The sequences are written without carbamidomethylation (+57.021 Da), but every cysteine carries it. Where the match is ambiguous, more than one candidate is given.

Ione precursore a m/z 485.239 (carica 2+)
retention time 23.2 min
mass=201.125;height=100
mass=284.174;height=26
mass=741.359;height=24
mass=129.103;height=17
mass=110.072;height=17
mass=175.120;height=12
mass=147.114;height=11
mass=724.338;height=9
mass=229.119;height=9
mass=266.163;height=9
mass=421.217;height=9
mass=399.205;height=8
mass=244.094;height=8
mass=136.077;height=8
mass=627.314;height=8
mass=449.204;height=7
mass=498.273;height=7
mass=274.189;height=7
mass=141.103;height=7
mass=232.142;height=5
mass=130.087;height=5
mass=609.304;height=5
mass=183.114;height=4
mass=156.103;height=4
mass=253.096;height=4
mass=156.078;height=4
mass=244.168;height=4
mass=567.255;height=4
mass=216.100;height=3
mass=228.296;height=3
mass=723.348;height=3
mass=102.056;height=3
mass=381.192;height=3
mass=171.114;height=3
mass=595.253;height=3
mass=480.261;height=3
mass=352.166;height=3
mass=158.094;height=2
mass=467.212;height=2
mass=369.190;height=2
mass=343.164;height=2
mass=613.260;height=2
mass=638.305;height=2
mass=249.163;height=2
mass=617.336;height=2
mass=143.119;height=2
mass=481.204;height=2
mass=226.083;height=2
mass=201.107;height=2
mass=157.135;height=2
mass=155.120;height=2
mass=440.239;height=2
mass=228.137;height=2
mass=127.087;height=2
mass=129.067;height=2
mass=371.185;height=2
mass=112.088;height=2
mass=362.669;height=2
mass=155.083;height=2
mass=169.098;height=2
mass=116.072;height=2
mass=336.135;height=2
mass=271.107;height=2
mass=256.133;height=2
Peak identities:
147.11 → y1
284.17 → y2
399.21 → y3
498.27 → y4
627.31 → y5
741.36 → y6
371.19 → y6++
229.12 → b2
343.16 → b3
129.10 → y1-H2O
130.09 → y1-NH3
266.16 → y2-H2O
381.19 → y3-H2O
480.26 → y4-H2O
609.30 → y5-H2O
723.35 → y6-H2O
724.34 → y6-NH3
362.67 → y6-NH3++
201.13 → a2
216.10 → internal NE-CO
226.08 → internal NE-H2O
228.14 → internal IN
244.09 → internal NE
253.10 → internal DH
352.17 → internal VDH
481.20 → internal EVDH
102.06 → Imm-E
110.07 → Imm-H
Candidates, best first:
1) DINEVDHK - 0.99
Modified residues: none
Formula: C40H64N12O16
Monoisotopic mass: 968.4563 Da
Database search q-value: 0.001
Protein: Heparanase (A0A8R1WL61)
Protein's organism: Bombyx mori
Precursor neutral mass: 968.463 Da

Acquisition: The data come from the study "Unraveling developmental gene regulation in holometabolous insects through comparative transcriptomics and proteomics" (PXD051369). Sample organism: Bombyx mori. Sample details: material: whole animal; time: egg, freshly laid (white); stage: egg. Digest: trypsin. Peptides were fragmented with HCD and the spectra were recorded on Orbitrap Exploris 480.